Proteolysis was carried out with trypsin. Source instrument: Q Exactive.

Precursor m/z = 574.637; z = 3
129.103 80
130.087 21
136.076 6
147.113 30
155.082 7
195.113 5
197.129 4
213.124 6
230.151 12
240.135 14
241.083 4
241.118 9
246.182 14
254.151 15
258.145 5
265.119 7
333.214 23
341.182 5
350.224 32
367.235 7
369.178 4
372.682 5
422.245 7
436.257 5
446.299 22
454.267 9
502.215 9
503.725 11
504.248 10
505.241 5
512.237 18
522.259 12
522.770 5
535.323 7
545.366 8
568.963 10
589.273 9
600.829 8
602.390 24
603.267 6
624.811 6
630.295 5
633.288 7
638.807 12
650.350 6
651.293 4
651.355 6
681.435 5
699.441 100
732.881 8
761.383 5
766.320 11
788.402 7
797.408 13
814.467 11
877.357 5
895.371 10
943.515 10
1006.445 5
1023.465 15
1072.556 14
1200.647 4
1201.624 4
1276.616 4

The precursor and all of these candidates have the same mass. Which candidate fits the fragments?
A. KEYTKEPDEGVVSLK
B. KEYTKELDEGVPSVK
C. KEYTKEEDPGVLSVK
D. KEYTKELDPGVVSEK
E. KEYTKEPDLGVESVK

C
In terms of matched b and y ions, the counts are 18 for A, 15 for B, 25 for C, 13 for D and 14 for E.

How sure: almost certain
Peak labels: 699.441 (y(7)+) | 129.103 (y(1)-H2O+) | 350.224 (y(7)++) | 147.113 (y(1)+) | 602.390 (y(6)+) | 333.214 (y(3)+) | 446.299 (y(4)+) | 130.087 (y(1)-NH3+) | 512.237 (b(8)++) | 254.151 (int(PGV)) | 1023.465 (b(8)+) | 240.135 (b(2)-H2O+) | 1072.556 (y(10)+) | 246.182 (y(2)+) | 797.408 (y(14)++) | 522.259 (b(4)+) | 638.807 (b(11)++) | 230.151 (a(2)+) | 503.725 (b(8)-NH3++) | 814.467 (y(8)+) | 504.248 (b(4)-H2O+) | 943.515 (y(9)+) | 568.963 (parent-NH3+++) | 454.267 (int(PGVLS)) | 502.215 (int(KEED)) | 241.118 (b(2)-NH3+) | 589.273 (b(10)++) | 545.366 (y(5)+) | 600.829 (y(11)++) | 732.881 (y(13)++) | 367.235 (int(PGVL)) | 155.082 (int(PG)) | 788.402 (b(14)++) | 265.119 (int(YT)) | 651.355 (y(12)++) | 136.076 (imm Y) | 650.350 (b(5)+) | 761.383 (b(6)-H2O+) | 258.145 (b(2)+) | 630.295 (b(11)-NH3++) | 681.435 (y(7)-H2O+) | 1006.445 (b(8)-NH3+) | 1200.647 (y(11)+) | 1276.616 (b(11)+) | 369.178 (int(DPGV))